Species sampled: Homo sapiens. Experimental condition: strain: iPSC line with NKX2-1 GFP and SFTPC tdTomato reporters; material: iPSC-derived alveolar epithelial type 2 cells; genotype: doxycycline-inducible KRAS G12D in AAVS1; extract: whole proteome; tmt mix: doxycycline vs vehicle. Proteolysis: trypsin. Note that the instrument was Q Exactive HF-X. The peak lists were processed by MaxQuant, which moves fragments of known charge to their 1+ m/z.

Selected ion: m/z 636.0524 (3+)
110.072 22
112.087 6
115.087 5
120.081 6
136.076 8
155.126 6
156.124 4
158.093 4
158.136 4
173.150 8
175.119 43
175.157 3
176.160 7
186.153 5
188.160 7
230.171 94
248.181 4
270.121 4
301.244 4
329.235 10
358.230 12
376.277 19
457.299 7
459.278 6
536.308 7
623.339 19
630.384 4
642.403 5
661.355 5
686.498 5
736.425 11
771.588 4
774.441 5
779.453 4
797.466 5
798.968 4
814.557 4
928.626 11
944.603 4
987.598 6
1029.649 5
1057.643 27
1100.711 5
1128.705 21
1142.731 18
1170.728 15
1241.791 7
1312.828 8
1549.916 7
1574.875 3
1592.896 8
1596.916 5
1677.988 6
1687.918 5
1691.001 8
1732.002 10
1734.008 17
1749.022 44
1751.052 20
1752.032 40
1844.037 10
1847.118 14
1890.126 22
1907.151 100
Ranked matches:
1) (tmt)-QVK(tmt)ENLLSC(cam)K(tmt) [0.99]
Mods: a TMT 6/10/11-plex tag on the N-terminus, a TMT 6/10/11-plex tag on K3, carbamidomethylation on C9 and a TMT 6/10/11-plex tag on K10
Formula: C75[13C]12H151N18[15N]3O23S
Precursor error: +1.4 ppm
Share of listed intensity explained: 29%
Backbone bonds with an ion: 8 of 9
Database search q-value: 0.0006
From protein: Exocyst complex component 4 (EXOC4, Q96A65)
Location: 92-101
Taxon: Homo sapiens
Neutral mass: 1905.135 Da
Ions assigned:
110.072 22 none
112.087 6 none
115.087 5 none
120.081 6 none
136.076 8 none
155.126 6 none
156.124 4 none
158.093 4 none
158.136 4 none
173.150 8 none
175.119 43 none
175.157 3 none
176.160 7 none
186.153 5 none
188.160 7 none
230.171 94 whole tag
248.181 4 none
270.121 4 none
301.244 4 none
329.235 10 none
358.230 12 b1
376.277 19 y1
457.299 7 b2
459.278 6 none
536.308 7 y2
623.339 19 y3
630.384 4 none
642.403 5 b7++
661.355 5 none
686.498 5 none
736.425 11 y4
771.588 4 none
774.441 5 none
779.453 4 none
797.466 5 none
798.968 4 none
814.557 4 b3
928.626 11 none
944.603 4 none
987.598 6 none
1029.649 5 a5
1057.643 27 b5
1100.711 5 none
1128.705 21 none
1142.731 18 a6
1170.728 15 b6
1241.791 7 none
1312.828 8 none
1549.916 7 none
1574.875 3 none
1592.896 8 none
1596.916 5 none
1677.988 6 none
1687.918 5 none
1691.001 8 none
1732.002 10 none
1734.008 17 none
1749.022 44 none
1751.052 20 none
1752.032 40 none
1844.037 10 none
1847.118 14 none
1890.126 22 none
1907.151 100 none